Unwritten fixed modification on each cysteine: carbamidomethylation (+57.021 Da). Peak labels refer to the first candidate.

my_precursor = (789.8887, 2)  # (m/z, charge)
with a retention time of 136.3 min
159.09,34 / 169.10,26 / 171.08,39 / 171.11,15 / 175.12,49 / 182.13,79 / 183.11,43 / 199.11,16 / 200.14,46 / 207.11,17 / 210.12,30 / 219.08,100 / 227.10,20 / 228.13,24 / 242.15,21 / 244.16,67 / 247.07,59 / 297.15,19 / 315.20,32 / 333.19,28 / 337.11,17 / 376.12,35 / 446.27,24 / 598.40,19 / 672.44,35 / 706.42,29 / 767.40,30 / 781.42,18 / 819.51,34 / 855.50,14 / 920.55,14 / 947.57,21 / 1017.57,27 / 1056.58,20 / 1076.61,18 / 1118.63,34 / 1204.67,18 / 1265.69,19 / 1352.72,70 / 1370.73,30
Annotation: y2 +PK 244.16, y3 +A 315.20, y6 +GLL 598.40, y8 +WA 855.50, y10 +NS 1056.58, b2 +DM 247.07, b3 +E 376.12, a2 219.08, int(AGL) 242.15, immonium W 159.09
Putative peptide: DMEFNSWAGLLAPK
How sure: good
Other contenders: none in contention
Mods: none
Molecular formula: C72H107N17O21S
Calculated monoisotopic mass: 1577.7548 Da
Mass error: +5.1 ppm
Share of listed intensity explained: 31%
Bond coverage: 7 of 13
Protein: Extra-cytoplasmic solute receptor protein (bug, Q1LBK1)
Location: 250-263
Organism: Cupriavidus metallidurans
Precursor neutral mass: 1577.763 Da
Stretches of unproven order: D1-M2, N5-S6, W7-A8, G9-L11, P13-K14

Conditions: Biological source: Cupriavidus metallidurans CH34. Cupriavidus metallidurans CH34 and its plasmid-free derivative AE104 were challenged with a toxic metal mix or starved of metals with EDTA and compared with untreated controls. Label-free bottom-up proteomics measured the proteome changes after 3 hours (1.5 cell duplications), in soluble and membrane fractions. Sample details: medium: Tris-buffered mineral salt medium with sodium gluconate. Protease used: trypsin. Tandem mass spectra were obtained on Orbitrap Exploris 480 by means of HCD fragmentation.